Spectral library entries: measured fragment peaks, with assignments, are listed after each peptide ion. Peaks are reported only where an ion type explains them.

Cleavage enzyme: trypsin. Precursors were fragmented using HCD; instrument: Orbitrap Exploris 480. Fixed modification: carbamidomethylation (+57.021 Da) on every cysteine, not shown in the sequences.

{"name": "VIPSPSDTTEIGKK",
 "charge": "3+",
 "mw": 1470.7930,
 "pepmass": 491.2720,
 "m_z": [129.102, 130.086, 147.113, 185.165, 213.160, 300.119, 332.229, 420.554, 445.313, 484.204, 529.278, 538.285, 574.355, 581.802, 675.405, 776.449, 891.479, 978.510, 1075.562, 1162.598],
 "I": [57, 24, 49, 100, 30, 9, 12, 9, 17, 10, 9, 94, 13, 20, 10, 12, 19, 30, 45, 12],
 "ann": ["y1-H2O", "y1-NH3", "y1", "a2", "b2", "int PSD", "y3", "y12³⁺", "y4", "int PSPSD", "y10-H2O²⁺", "y10²⁺", "y5", "y11²⁺", "y6", "y7", "y8", "y9", "y10", "y11"]}
Match confidence: near certain

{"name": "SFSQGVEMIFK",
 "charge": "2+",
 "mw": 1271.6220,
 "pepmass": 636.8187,
 "m_z": [120.081, 129.102, 130.086, 147.113, 157.097, 198.087, 207.113, 216.098, 217.137, 229.119, 235.108, 245.132, 261.091, 268.130, 273.120, 276.171, 286.140, 294.181, 304.130, 322.140, 360.159, 372.188, 374.174, 407.265, 417.180, 432.188, 467.245, 511.256, 538.306, 649.339, 667.348, 766.417, 823.437, 934.471, 951.498, 1038.528],
 "I": [21, 7, 5, 9, 2, 2, 100, 10, 2, 1, 26, 2, 2, 2, 4, 2, 7, 20, 2, 4, 2, 2, 2, 9, 8, 1, 4, 2, 11, 2, 13, 5, 29, 8, 3, 20],
 "ann": ["Imm-F", "y1-H2O", "y1-NH3", "y1", "int GV", "int SQ-H2O", "a2", "int SQ", "int MI-CO", "int VE", "b2", "int MI", "int EM", "int GVE-H2O", "int SQG", "y2-H2O", "int GVE", "y2", "b3-H2O", "b3", "int VEM", "int SQGV", "int EMI", "y3", "int GVEM", "b4-H2O", "y8-H2O²⁺", "y9-NH3²⁺", "y4", "y5-H2O", "y5", "y6", "y7", "y8-NH3", "y8", "y9"]}
Match confidence: near certain

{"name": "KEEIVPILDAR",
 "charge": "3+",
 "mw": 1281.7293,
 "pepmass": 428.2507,
 "m_z": [175.119, 246.156, 258.145, 342.706, 361.183, 387.188, 472.278, 474.267, 500.271, 571.344, 587.351, 599.339, 684.403],
 "I": [22, 100, 13, 11, 18, 8, 15, 66, 33, 16, 31, 52, 43],
 "ann": ["y1", "y2", "b2", "y6²⁺", "y3", "b3", "a4", "y4", "b4", "a5", "y5", "b5", "y6"]}
Match confidence: near certain

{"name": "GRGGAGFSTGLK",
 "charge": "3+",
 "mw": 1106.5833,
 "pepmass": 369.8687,
 "m_z": [112.087, 120.081, 129.102, 130.086, 147.113, 197.104, 228.098, 246.109, 260.197, 317.218, 328.173, 399.210, 418.266, 428.235, 456.231, 505.298],
 "I": [8, 100, 57, 20, 37, 4, 6, 4, 7, 11, 5, 9, 10, 15, 48, 33],
 "ann": ["Imm-R-NH3", "Imm-F", "y1-H2O", "y1-NH3", "y1", "b2-NH3", "int STG-H2O", "int STG", "y2", "y3", "b4", "b5", "y4", "a6", "b6", "y5"]}
Match confidence: near certain

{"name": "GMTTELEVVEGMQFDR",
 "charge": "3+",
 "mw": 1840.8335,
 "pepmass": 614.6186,
 "m_z": [120.081, 161.074, 175.119, 189.069, 437.215, 565.274, 696.314, 744.323, 753.333, 843.395, 864.367, 882.377, 981.445, 1080.516],
 "I": [100, 17, 42, 10, 21, 17, 7, 10, 62, 8, 7, 50, 21, 9],
 "ann": ["Imm-F", "a2", "y1", "b2", "y3", "y4", "y5", "b7-H2O", "y6", "b8-H2O", "y7-H2O", "y7", "y8", "y9"]}
Match confidence: near certain

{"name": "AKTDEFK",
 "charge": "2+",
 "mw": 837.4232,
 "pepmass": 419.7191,
 "m_z": [120.081, 129.102, 130.086, 147.113, 183.113, 200.139, 217.082, 245.078, 276.171, 294.181, 328.114, 346.125, 375.195, 375.687, 384.201, 405.213, 410.713, 416.214, 423.224, 474.218, 493.193, 527.247, 538.250, 545.256, 621.288, 639.298, 767.394],
 "I": [6, 100, 8, 14, 3, 9, 7, 2, 2, 21, 2, 14, 1, 4, 6, 6, 3, 1, 5, 1, 2, 1, 6, 1, 4, 44, 4],
 "ann": ["Imm-F", "y1-H2O", "y1-NH3", "y1", "b2-NH3", "b2", "int TD", "int DE", "y2-H2O", "y2", "int TDE-H2O", "int TDE", "y6-H2O²⁺", "y6-NH3²⁺", "y6²⁺", "y3-H2O", "precursor-H2O²⁺", "b4", "y3", "int KTDE", "int TDEF", "b5-H2O", "y4", "b5", "y5-H2O", "y5", "y6"]}
Match confidence: near certain